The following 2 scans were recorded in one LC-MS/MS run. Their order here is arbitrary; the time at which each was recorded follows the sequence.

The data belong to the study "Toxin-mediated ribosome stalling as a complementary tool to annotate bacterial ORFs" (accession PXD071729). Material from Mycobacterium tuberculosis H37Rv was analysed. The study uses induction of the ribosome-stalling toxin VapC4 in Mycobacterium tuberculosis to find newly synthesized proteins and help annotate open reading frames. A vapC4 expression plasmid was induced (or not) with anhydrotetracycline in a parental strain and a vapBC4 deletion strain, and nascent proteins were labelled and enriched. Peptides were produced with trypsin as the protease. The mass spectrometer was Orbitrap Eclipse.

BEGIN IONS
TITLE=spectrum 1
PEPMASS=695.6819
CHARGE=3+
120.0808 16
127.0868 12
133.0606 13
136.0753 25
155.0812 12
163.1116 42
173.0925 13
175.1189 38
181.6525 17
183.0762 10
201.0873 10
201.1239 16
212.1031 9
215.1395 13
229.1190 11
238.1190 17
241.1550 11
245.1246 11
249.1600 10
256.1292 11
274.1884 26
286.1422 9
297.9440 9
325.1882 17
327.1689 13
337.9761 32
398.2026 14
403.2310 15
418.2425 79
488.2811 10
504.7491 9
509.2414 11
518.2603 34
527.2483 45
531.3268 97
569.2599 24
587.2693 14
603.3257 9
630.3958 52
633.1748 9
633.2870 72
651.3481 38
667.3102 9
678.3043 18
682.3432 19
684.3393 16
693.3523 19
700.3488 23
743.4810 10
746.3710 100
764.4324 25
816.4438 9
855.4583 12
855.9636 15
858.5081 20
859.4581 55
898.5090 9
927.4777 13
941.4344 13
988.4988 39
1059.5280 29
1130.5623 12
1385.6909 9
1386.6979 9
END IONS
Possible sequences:
- EAGLDTIPGTAAEILDDEVR | very high
Fragment annotation: 127.0868 (int PG-CO), 155.0812 (int PG), 173.0925 (a2), 175.1189 (y1), 183.0762 (b2-H2O), 201.0873 (b2), 201.1239 (int LD-CO), 215.1395 (int TI), 229.1190 (int LD), 238.1190 (int PGT-H2O), 256.1292 (int PGT), 274.1884 (y2), 286.1422 (int GLD), 327.1689 (int PGTA), 398.2026 (int PGTAA), 403.2310 (y3), 518.2603 (y4), 527.2483 (int PGTAAE), 569.2599 (b6-H2O), 587.2693 (b6), 633.2870 (y5), 682.3432 (b7-H2O), 684.3393 (y13-H2O++), 693.3523 (y13++), 700.3488 (b7), 746.3710 (y6), 859.4581 (y7), 988.4988 (y8), 1059.5280 (y9), 1130.5623 (y10), 1385.6909 (y13), 1386.6979 (y13 iso1)
RT (min): 108.1

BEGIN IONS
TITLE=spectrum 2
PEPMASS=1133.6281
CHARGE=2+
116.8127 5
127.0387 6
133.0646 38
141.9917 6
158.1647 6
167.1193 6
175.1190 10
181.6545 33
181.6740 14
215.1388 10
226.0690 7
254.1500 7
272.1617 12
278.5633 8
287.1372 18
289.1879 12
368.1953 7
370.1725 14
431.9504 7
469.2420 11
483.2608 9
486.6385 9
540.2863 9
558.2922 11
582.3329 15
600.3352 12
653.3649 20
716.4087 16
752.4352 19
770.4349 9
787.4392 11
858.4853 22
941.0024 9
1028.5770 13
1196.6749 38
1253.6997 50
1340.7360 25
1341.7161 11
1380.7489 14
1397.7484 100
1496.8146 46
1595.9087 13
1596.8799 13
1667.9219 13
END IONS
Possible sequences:
- LTGQTVAVVGSGPAGLAAAQQLTR | very high
Fragment annotation: 175.1190 (y1), 215.1388 (b2), 254.1500 (b3-H2O), 272.1617 (b3), 287.1372 (int TGQ), 483.2608 (b5-H2O), 582.3329 (b6-H2O), 600.3352 (b6), 653.3649 (b7-H2O), 716.4087 (y6), 752.4352 (b8-H2O), 770.4349 (b8), 787.4392 (y7), 858.4853 (y8), 1028.5770 (y10), 1196.6749 (y12), 1253.6997 (y13), 1340.7360 (y14), 1380.7489 (y15-NH3), 1397.7484 (y15), 1496.8146 (y16), 1595.9087 (y17)
RT (min): 92.0